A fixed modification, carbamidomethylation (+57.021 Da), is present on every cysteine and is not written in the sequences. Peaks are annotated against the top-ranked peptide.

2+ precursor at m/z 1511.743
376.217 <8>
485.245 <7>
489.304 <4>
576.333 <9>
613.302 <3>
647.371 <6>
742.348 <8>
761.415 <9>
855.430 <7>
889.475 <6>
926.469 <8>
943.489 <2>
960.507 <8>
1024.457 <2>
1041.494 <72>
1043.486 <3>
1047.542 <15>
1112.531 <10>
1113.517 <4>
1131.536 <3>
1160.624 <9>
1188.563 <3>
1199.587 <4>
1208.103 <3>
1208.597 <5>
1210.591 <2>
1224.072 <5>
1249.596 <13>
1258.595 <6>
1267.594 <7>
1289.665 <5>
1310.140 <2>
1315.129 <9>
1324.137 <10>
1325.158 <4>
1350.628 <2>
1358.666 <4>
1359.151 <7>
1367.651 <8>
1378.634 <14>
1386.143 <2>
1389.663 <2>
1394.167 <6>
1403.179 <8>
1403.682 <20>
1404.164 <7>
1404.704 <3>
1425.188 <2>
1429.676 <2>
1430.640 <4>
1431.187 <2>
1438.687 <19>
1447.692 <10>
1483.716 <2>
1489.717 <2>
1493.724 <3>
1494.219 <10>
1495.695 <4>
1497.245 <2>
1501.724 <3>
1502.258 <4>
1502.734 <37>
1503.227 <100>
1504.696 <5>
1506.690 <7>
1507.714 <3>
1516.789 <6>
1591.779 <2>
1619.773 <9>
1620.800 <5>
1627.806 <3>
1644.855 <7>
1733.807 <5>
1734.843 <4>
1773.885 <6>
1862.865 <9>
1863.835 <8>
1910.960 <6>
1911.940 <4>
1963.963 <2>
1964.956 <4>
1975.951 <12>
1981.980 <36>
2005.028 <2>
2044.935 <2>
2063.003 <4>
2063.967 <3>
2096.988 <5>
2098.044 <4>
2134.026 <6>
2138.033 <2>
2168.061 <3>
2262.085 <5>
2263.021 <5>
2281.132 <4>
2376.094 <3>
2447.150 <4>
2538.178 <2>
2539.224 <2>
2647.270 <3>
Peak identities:
ion	m/z
y4	376.22
y5	489.30
y6	576.33
y7	647.37
y8	761.42
y9	889.48
y10	960.51
y11	1047.54
y12	1160.62
y13	1289.67
y15	1516.79
y16	1644.86
y17	1773.89
y18	1910.96
y19	1981.98
y20	2096.99
y21	2168.06
y22	2281.13
b4	485.25
b5	613.30
b6	742.35
b7	855.43
b8	926.47
b9	1041.49
b10	1112.53
b11	1249.60
b12	1378.63
b13	1506.69
b14	1619.77
b15	1733.81
b16	1862.87
b17	1975.95
b18	2063.00
b19	2134.03
b20	2262.09
b20^2+	1131.54
b21	2376.09
b21^2+	1188.56
b22	2447.15
b22^2+	1224.07
b23^2+	1267.59
b24	2647.27
b24^2+	1324.14
b25^2+	1367.65
b26^2+	1403.18
b27^2+	1438.69
y10-NH3	943.49
y16-NH3	1627.81
y19-H2O	1963.96
y19-NH3	1964.96
y25-H2O^2+	1325.16
y27-NH3^2+	1425.19
b9-NH3	1024.46
b18-H2O	2044.94
b23-H2O^2+	1258.60
b24-H2O^2+	1315.13
b25-H2O^2+	1358.67
b25-NH3^2+	1359.15
b26-H2O^2+	1394.17
b27-H2O^2+	1429.68
a14	1591.78
precursor-H2O^2+	1502.73
precursor-NH3^2+	1503.23
b26^2+ isotope	1403.68
ID: RQAEQELADAHEQLNELSAQNASISAAK
How sure: 99%
Modifications: none; Calculated mass: 3021.4752 Da; Share of listed intensity explained: 82%; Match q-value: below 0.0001

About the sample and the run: Biological source: Nasonia vitripennis. Peptides were generated by digestion with trypsin. Run on Q Exactive HF.